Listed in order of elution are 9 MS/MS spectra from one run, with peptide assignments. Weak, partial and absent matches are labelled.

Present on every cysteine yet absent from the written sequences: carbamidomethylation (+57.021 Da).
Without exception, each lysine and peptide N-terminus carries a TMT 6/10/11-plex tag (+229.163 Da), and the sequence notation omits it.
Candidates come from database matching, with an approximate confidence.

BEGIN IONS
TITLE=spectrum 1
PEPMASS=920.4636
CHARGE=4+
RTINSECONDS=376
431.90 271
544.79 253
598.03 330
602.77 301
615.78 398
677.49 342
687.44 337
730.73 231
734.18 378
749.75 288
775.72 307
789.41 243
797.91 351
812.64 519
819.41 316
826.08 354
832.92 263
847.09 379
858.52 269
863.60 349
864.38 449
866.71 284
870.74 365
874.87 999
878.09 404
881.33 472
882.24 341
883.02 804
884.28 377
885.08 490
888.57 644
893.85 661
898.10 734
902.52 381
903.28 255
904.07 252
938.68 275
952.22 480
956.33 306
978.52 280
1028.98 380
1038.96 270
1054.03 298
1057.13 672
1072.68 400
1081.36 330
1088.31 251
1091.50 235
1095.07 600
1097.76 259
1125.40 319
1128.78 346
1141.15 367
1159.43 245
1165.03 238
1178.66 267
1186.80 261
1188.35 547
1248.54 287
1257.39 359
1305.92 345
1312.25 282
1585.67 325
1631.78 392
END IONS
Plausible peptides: unassigned

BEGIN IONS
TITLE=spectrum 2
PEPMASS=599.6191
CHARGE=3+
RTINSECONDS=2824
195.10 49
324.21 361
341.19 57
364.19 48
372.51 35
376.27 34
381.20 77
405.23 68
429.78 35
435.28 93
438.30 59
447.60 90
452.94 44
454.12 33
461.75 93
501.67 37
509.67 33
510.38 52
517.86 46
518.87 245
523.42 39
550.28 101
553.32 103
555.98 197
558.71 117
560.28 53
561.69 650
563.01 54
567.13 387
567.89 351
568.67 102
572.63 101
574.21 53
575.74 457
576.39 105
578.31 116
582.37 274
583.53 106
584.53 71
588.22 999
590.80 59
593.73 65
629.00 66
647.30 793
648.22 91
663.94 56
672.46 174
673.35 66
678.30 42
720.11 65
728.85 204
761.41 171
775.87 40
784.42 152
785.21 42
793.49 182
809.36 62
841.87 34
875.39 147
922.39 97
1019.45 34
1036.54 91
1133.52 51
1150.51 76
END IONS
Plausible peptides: unassigned

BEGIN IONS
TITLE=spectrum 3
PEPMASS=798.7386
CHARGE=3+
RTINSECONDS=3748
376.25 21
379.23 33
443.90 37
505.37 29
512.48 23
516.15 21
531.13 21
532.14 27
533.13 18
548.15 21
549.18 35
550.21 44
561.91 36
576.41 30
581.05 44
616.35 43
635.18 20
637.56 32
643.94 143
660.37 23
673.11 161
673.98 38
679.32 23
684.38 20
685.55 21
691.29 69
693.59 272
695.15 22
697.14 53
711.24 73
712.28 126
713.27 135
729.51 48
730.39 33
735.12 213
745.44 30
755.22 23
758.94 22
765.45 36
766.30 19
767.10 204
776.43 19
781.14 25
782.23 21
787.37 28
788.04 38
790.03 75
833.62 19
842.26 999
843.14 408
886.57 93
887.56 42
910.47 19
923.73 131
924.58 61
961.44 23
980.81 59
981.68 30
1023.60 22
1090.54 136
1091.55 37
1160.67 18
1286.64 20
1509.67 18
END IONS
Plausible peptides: none found

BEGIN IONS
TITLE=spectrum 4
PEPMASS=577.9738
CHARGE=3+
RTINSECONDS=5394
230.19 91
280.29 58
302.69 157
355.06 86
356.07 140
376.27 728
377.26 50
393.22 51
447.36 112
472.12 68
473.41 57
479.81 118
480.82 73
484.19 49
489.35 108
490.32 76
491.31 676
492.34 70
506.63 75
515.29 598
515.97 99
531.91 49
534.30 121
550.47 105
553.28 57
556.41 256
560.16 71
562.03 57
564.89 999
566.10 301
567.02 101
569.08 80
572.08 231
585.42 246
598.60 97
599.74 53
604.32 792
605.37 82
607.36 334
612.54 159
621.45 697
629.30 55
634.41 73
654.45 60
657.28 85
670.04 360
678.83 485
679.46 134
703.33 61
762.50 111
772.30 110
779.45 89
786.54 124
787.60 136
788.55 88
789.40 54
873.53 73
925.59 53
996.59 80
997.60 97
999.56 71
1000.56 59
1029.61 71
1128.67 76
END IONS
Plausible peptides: none found

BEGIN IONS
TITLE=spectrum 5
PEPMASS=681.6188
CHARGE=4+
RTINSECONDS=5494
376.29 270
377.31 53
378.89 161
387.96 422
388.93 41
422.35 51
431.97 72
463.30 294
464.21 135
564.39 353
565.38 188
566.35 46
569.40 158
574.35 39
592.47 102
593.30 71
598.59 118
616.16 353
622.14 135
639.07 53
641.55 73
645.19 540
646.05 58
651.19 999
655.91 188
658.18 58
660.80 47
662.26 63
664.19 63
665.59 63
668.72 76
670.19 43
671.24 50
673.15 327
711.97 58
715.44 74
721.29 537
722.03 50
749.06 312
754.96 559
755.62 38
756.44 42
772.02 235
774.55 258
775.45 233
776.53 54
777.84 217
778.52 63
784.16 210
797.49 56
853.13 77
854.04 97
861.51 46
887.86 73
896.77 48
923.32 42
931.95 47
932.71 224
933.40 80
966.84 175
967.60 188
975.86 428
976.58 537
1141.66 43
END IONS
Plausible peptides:
* VNFQIHHEGGENISASPLTSK (prob. 90%)
Assigned peaks: {"376.29": "y1", "377.31": "y1 13C", "387.96": "y5++", "463.30": "y2", "564.39": "y3", "774.55": "y5", "853.13": "b13++", "861.51": "y6", "931.95": "b15++", "932.71": "y7", "975.86": "b16++"}

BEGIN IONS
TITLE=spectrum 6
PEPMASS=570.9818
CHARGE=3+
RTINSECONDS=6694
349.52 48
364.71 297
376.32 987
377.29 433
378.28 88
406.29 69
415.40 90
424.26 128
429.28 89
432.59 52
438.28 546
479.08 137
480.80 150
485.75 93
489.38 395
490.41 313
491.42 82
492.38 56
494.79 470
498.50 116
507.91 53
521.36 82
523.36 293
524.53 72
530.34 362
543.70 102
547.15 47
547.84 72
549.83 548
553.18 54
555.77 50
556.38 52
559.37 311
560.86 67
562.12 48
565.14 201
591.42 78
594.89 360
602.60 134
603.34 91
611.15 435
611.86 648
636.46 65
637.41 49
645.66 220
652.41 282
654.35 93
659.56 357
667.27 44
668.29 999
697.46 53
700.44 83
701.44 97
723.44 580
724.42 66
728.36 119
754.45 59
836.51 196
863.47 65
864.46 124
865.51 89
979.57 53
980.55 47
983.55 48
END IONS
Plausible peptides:
* M(+15.99)LM(+15.99)NIQTQNK (prob. 30%)
Assigned peaks: {"376.32": "y1", "480.80": "y6++", "565.14": "precursor-H2O+++", "602.60": "b8-H2O++ or y8-H2O++", "611.15": "y8++ or b8++", "668.29": "y9++ or b9++", "701.44": "y4-H2O", "864.46": "b5"}

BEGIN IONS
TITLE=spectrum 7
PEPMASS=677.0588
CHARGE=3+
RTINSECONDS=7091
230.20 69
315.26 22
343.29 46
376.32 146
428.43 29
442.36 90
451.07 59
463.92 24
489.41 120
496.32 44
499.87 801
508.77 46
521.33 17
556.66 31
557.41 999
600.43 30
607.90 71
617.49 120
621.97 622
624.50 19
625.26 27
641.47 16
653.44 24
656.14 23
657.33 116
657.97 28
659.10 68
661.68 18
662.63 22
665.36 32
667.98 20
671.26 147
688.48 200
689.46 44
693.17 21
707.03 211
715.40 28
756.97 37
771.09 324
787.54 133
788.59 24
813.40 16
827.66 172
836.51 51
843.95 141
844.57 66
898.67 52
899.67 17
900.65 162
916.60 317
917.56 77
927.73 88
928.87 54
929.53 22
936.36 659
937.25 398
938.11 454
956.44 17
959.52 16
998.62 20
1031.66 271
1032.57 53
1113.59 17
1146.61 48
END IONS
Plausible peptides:
* EHLTASMSRVALQK (prob. 60%)
Assigned peaks: {"376.32": "y1", "496.32": "b2", "600.43": "y3-NH3", "617.49": "y3", "621.97": "b9++", "688.48": "y4", "689.46": "y4 13C", "707.03": "b11++", "787.54": "y5", "788.59": "y5 13C", "827.66": "b13++"}

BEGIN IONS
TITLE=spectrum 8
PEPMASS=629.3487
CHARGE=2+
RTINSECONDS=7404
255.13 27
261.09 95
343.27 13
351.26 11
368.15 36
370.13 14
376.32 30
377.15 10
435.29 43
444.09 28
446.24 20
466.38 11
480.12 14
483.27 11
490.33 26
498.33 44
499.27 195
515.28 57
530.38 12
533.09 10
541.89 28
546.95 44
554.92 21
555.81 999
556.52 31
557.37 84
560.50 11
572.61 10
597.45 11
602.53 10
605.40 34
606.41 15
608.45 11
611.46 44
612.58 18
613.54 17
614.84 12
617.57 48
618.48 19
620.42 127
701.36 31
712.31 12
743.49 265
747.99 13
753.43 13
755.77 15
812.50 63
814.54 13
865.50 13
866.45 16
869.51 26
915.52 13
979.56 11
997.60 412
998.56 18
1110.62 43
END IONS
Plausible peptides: not identified

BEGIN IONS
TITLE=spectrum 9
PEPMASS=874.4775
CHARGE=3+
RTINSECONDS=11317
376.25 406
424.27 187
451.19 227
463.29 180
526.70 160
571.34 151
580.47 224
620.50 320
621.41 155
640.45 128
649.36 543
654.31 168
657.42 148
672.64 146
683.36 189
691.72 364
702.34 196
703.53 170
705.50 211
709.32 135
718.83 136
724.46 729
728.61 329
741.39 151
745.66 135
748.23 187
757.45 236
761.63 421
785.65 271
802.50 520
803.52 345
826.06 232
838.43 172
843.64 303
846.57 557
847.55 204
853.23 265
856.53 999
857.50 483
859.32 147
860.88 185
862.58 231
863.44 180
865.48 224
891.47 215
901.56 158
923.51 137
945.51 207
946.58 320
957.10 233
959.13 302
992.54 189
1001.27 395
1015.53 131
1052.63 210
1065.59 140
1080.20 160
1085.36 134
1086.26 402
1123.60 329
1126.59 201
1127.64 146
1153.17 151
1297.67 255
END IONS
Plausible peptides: no confident match

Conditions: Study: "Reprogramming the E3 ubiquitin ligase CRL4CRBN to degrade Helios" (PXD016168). Species: Homo sapiens. Digestion: trypsin. Instrument: Orbitrap Fusion Lumos; fragmentation: CID. Fragments were measured at unit resolution, so match them within 0.5 m/z.